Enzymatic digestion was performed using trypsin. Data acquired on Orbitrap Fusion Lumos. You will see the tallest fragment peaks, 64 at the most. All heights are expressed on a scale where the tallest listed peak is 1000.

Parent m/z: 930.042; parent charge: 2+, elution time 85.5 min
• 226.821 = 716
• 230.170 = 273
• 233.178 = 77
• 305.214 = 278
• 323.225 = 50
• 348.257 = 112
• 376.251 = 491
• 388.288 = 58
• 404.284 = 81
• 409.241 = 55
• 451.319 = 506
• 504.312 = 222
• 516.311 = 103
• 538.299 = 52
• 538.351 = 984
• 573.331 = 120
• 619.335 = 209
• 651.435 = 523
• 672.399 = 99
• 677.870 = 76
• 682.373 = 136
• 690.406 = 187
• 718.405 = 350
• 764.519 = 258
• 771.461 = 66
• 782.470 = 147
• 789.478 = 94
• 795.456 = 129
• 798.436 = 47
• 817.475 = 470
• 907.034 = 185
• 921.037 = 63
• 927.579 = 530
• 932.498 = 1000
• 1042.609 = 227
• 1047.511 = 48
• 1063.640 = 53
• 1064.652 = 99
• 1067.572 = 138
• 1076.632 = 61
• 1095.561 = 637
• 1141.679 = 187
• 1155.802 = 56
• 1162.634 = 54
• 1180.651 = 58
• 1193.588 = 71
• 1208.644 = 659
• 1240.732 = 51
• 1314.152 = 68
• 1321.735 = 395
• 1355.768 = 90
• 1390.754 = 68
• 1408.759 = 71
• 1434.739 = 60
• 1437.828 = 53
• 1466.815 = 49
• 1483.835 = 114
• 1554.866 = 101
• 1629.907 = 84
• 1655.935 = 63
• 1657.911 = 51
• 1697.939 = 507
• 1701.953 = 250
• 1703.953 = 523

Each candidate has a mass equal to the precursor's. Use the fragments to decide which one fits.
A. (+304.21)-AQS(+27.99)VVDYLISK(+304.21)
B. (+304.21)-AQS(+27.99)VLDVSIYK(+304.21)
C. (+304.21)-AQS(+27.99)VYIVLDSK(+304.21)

Candidate A. Per candidate, the matched b and y ions number 20 for A, 10 for B and 12 for C.

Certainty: 90%
Assignments: 932.498 [b6] | 538.351 [y2] | 1208.644 [b8] | 1095.561 [b7] | 927.579 [y5] | 651.435 [y3] | 451.319 [y1] | 376.251 [b1] | 817.475 [b5] | 1321.735 [b9] | 718.405 [b4] | 305.214 [cleaved tag] | 764.519 [y4] | 1042.609 [y6] | 504.312 [b2] | 619.335 [b3] | 1141.679 [y7] | 690.406 [a4] | 1067.572 [a7] | 1483.835 [y10] | 348.257 [a1] | 789.478 [a5] | 1355.768 [y9] | 1408.759 [b10] | 1390.754 [b10-H2O] | 921.037 [precursor-H2O++] | 1180.651 [a8] | 1240.732 [y8] | 1466.815 [y10-NH3]